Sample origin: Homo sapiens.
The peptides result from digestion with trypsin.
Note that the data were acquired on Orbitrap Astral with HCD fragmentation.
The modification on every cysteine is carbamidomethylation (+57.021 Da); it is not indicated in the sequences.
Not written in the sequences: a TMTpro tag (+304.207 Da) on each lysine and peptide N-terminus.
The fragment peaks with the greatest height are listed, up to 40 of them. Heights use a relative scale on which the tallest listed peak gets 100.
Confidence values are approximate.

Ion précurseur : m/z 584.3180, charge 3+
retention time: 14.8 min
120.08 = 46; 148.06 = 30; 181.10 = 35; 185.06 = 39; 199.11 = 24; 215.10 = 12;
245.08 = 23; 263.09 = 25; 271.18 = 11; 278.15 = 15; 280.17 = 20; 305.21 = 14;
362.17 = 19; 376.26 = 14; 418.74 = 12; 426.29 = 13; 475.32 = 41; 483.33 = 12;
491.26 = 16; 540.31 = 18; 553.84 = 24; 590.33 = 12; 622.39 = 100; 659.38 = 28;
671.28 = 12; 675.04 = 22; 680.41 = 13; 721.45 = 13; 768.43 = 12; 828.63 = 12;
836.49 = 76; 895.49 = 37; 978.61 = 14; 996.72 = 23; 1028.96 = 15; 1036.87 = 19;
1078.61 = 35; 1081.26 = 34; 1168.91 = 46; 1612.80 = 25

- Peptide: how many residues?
  The peptide has 13 residues.

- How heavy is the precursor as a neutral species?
  The m/z less the proton mass (1.00728), all multiplied by 3, is 1749.932 Da.

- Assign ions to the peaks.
  148.06 y1 +E, 263.09 y2 +D, 475.32 b2 +AV, 622.39 b3 +F, 721.45 b4 +V, 836.49 b5 +D, 1078.61 b7 +LE, 245.08 y2-H2O, 362.17 int. FVD, 120.08 Imm-F, 305.21 tag ion

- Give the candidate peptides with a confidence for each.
  AVFVDLEPTVIDE - confident

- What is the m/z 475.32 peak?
  That's b2 at m/z 475.32, in other words the first 2 residues (AV), charge 1+.

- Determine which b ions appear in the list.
  b2, b3, b4, b5 and b7.